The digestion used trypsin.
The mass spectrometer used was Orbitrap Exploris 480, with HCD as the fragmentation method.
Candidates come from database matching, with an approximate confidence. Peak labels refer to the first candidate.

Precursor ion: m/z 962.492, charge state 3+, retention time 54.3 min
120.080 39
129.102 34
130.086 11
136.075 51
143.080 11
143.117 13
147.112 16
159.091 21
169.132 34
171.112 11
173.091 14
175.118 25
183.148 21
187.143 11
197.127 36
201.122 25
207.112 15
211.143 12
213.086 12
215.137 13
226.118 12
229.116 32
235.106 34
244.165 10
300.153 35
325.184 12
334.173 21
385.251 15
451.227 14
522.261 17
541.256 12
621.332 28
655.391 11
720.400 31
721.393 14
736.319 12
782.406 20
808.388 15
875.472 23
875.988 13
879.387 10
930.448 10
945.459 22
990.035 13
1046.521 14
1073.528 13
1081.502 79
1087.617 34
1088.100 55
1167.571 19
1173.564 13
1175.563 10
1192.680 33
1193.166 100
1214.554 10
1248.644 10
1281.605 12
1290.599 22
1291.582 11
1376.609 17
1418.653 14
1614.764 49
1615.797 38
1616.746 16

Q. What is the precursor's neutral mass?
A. A neutral mass of 2884.454 Da follows from (m/z − 1.00728) × 3.

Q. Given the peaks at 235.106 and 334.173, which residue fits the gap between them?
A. The gap is 99.067, which matches valine (V), residue mass 99.068.

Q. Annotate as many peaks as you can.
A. {"immonium Y": 136.075, "y13": 1614.764, "immonium F": 120.080, "b2": 235.106, "int PPQQAV": 621.332, "y1": 175.118, "y10": 1290.599, "y7": 945.459, "b3": 334.173, "y6": 782.406, "y20(2+)": 1167.571, "int PPQQA": 522.261, "y3": 385.251, "a2": 207.112, "y8": 1046.521, "int PPQQ": 451.227, "y11": 1418.653, "b10": 1073.528, "int PVQ": 325.184, "y9": 1175.563}

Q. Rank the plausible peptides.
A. SFVFAPPQQAVVPVQDETYSYFPIR
ID confidence: high, 99%

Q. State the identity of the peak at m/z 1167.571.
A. Ion y20(2+) is the peak at m/z 1167.571: the last 20 residues (PPQQAVVPVQDETYSYFPIR), charge 2+.

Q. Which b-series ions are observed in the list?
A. b2, b3 and b10.

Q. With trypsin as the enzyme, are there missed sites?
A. It has none.

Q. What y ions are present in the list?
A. y1, y3, y6, y7, y8, y9, y10, y11, y13 and y20.